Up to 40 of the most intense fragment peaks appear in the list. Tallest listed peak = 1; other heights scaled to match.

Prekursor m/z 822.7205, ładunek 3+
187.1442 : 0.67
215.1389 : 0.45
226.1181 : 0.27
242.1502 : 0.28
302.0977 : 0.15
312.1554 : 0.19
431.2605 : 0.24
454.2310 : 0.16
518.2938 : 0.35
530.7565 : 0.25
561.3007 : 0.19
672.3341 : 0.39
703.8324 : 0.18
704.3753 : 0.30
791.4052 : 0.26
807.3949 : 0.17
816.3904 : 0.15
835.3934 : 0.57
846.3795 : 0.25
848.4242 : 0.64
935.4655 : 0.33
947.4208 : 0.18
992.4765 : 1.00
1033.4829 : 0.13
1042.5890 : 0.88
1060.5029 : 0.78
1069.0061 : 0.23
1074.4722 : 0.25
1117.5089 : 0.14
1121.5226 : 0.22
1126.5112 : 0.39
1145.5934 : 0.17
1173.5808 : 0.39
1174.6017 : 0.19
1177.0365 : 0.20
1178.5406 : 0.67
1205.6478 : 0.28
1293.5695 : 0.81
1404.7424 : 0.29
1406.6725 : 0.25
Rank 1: LTDADRYPQLN[Deamidated]GEGSGSWSGNLK
Match confidence: firm
Lower-ranked matches: none
Precursor mass error: -2.5 ppm
Intensity explained: 82%
Cleavages seen: 17 of 22
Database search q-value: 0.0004
Organism: Escherichia coli
Precursor neutral mass: 2465.140 Da
Ions assigned: 187.14 is a2, 215.14 is b2, 226.12 is int. PQ, 242.15 is int. QL, 302.10 is int. DAD, 312.16 is b3-18, 431.26 is y4, 454.23 is int. PQLN[Deamidated], 518.29 is y5, 530.76 is b9^2, 672.33 is b6, 703.83 is y14^2, 704.38 is y6, 791.41 is y7, 807.39 is a7, 816.39 is y16^2, 835.39 is b7, 848.42 is y8, 935.47 is y9, 992.48 is y10, 1033.48 is y19^2, 1060.50 is b9, 1069.01 is y20^2, 1117.51 is y21-18^2, 1121.52 is y11, 1126.51 is y21^2, 1145.59 is a10, 1173.58 is b10, 1177.04 is y22^2, 1178.54 is y12, 1293.57 is y13, 1406.67 is y14

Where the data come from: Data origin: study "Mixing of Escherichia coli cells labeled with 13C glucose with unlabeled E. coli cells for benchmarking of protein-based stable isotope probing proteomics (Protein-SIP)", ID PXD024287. Sample from Escherichia coli. Experimental condition: strain: K-12; material: cell pellet; medium: M9 minimal medium with glucose. For digestion, trypsin was used. Setup: Q Exactive Plus, HCD.